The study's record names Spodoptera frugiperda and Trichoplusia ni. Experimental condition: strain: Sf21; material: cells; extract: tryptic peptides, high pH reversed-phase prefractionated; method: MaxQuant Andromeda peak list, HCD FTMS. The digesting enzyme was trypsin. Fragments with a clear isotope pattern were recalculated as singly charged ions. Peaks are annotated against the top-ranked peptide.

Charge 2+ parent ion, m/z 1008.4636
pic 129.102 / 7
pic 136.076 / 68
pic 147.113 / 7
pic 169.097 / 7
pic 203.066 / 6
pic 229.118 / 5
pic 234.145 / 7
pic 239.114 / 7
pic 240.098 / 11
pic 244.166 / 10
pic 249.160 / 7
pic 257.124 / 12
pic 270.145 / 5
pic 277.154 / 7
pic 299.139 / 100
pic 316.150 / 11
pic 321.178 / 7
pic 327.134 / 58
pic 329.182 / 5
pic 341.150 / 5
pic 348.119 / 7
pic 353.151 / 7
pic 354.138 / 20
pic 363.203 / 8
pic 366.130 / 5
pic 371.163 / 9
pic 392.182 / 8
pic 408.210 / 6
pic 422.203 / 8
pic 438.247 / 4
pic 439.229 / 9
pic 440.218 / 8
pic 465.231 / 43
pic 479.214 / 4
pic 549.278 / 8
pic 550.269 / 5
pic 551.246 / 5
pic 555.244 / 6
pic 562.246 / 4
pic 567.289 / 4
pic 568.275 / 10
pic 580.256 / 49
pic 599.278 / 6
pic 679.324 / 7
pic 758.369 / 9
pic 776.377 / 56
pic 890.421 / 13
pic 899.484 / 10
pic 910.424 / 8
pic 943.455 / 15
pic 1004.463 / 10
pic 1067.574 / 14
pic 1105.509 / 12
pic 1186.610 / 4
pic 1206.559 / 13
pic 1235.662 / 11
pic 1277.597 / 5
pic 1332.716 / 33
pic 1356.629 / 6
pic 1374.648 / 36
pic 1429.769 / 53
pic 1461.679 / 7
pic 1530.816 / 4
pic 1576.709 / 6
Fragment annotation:
y1-H2O	129.102
Y immonium	136.076
y1	147.113
int PA	169.097
int DS	203.066
int LD	229.118
y2	234.145
int YL-CO	249.160
int PAT	270.145
int YL	277.154
a2	299.139
int LDS	316.150
y3	321.178
b2	327.134
int YLD	392.182
y4	408.210
b3-H2O	422.203
b3	440.218
y5	465.231
int YLDS	479.214
b4	555.244
y6-H2O	562.246
y6	580.256
int PATTNN	599.278
y7	679.324
y8-H2O	758.369
y8	776.377
y9	890.421
y10	1004.463
y11	1105.509
y12	1206.559
y13	1277.597
y14-H2O	1356.629
y14	1374.648
y15	1461.679
y16	1576.709
Assignment: YYLDSPATTNNPVN[Deamidated]GSSSK
Est. probability: 99%
Modified residues: deamidation on N14 | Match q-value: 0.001 | Measured neutral mass: 2014.913 Da